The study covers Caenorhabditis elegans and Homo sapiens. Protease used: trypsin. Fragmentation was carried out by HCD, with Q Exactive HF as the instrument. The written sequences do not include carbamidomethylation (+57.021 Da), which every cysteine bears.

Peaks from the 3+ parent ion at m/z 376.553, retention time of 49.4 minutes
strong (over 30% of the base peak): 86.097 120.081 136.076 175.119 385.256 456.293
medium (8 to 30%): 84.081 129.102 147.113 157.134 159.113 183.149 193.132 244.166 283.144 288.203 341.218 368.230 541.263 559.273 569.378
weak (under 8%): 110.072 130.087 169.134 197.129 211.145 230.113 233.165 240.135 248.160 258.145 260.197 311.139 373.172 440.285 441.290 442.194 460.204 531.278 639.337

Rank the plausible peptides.
KEDSVIAPIR [secure, 99%]

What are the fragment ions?
175.119 [y(1)], 288.203 [y(2)], 385.256 [y(3)], 193.132 [y(3)²⁺], 456.293 [y(4)], 569.378 [y(5)], 258.145 [b(2)], 373.172 [b(3)], 460.204 [b(4)], 559.273 [b(5)], 368.230 [y(3)-NH3], 240.135 [b(2)-H2O], 442.194 [b(4)-H2O], 541.263 [b(5)-H2O], 531.278 [a(5)], 183.149 [int(PI-CO)], 211.145 [int(PI)], 84.081 [Imm-K-NH3], 86.097 [Imm-L/I]

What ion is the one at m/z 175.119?
The peak at m/z 175.119 comes from y(1), that is, the last residue (R), charge 1+.

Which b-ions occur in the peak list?
b2, b3, b4 and b5.

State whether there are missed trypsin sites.
The count is 1, after K1.

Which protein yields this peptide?
Cytochrome c oxidase subunit 4 (cox-4, Q9U329, Caenorhabditis elegans), residues 61 to 70.